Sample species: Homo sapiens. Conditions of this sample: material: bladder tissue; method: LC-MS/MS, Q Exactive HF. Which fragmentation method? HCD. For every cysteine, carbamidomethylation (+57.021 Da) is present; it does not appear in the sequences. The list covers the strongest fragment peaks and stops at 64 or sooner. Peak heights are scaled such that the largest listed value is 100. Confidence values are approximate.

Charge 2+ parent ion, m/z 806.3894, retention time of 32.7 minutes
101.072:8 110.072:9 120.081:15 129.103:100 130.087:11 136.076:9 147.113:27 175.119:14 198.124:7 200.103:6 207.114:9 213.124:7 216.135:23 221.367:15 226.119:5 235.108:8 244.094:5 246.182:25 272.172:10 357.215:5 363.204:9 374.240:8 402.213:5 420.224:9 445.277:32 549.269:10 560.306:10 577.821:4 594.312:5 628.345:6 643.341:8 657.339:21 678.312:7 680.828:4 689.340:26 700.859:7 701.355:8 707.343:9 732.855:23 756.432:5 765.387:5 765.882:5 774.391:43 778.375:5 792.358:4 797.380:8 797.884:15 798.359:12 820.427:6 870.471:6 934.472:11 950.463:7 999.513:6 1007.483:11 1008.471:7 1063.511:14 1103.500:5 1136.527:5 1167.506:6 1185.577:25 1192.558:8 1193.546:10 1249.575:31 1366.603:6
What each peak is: Imm-Q (101.07), Imm-F (120.08), y1-H2O+ (129.10), y1-NH3+ (130.09), y1+ (147.11), internal SK-H2O (198.12), internal AQ (200.10), a2+ (207.11), internal SK (216.14), b2+ (235.11), internal EN (244.09), y2+ (246.18), y3-NH3+ (357.22), b3+ (363.20), y3+ (374.24), b4-H2O+ (402.21), b4+ (420.22), y4+ (445.28), b5+ (549.27), y5+ (560.31), y6-CH4SO+ (643.34), y12-CH4SO++ (657.34), b6+ (678.31), y12-NH3++ (680.83), y12++ (689.34), y13-CH4SO++ (700.86), y13-CH4SO++ iso1 (701.36), y6+ (707.34), y13++ (732.86), y7-CH4SO+ (756.43), p-CH4SO++ (774.39), b7+ (792.36), p-H2O++ (797.38), p-NH3++ (797.88), y7+ (820.43), y8-CH4SO+ (870.47), y8+ (934.47), y9-CH4SO+ (999.51), y9+ (1063.51), b10-CH4SO+ (1103.50), b10+ (1167.51), y11-CH4SO+ (1185.58), y10+ (1192.56), y11+ (1249.58), b12+ (1366.60)
Shortlist:
1) FSKGEENLM[+15.9949]DAQVK - 0.99
Elemental formula: C68H110N18O25S; Calculated monoisotopic mass: 1610.7610 Da; From protein: T-complex protein 1 subunit theta (CCT8, P50990); Protein positions: 268-281; Measured neutral mass: 1610.764 Da